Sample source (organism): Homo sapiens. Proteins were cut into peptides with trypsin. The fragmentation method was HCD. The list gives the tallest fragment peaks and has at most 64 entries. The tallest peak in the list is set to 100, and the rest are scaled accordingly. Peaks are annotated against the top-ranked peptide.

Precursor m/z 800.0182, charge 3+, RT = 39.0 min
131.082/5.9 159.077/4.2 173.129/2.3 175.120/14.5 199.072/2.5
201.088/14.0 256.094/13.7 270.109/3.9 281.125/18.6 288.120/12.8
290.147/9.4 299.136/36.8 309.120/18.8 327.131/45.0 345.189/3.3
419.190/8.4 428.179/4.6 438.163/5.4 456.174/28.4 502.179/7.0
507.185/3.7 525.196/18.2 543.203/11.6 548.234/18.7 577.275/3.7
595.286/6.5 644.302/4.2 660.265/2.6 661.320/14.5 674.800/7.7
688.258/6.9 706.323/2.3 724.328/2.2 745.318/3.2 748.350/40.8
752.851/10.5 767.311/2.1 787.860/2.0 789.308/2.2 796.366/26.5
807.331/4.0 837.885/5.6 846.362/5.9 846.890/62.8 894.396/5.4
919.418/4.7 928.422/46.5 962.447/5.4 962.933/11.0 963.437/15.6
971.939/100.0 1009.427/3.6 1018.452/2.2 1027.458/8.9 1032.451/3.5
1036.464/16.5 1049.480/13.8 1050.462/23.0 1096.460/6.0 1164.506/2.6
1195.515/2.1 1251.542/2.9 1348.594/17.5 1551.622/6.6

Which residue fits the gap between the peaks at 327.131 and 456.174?
A residue mass of 129.043, that of glutamate (E), matches the observed gap of 129.043.

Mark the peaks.
131.082 internal-SA-CO | 159.077 internal-SA | 175.120 y1 | 201.088 internal-AE | 256.094 b3 | 270.109 internal-SAE-H2O | 288.120 internal-SAE | 290.147 y2 | 299.136 a4 | 309.120 b4-H2O | 327.131 b4 | 345.189 internal-TSR | 419.190 y3 | 428.179 a5 | 438.163 b5-H2O | 456.174 b5 | 502.179 internal-PSDSD | 525.196 b6-H2O | 543.203 b6 | 548.234 y4 | 661.320 y5 | 674.800 y12++ | 688.258 b7-H2O | 748.350 y6 | 752.851 y13++ | 767.311 b15-H2O++ | 787.860 y14-NH3++ | 789.308 b8-H2O | 796.366 y14++ | 837.885 y15-H2O++ | 846.890 y15++ | 919.418 y16-H2O++ | 928.422 y16++ | 962.447 y8 | 962.933 y17-H2O++ | 963.437 y17-H2O++ iso1 | 971.939 y17++ | 1027.458 y18-H2O++ | 1032.451 b10-H2O | 1036.464 y18++ | 1049.480 y9 | 1050.462 b10 | 1164.506 y10 | 1251.542 y11 | 1348.594 y12 | 1551.622 b15

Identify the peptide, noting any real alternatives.
#1 [Gln->pyro-Glu]-QGSAESYTSRPSDSDVSLEEDR (confidence 0.99)

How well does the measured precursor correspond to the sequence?
The error is +5.1 ppm, given a calculated m/z of 800.0141.

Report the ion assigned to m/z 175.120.
m/z: 175.120 | Ion: y1 | Description: the last residue (R), charge 1+

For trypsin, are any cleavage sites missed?
The peptide contains none.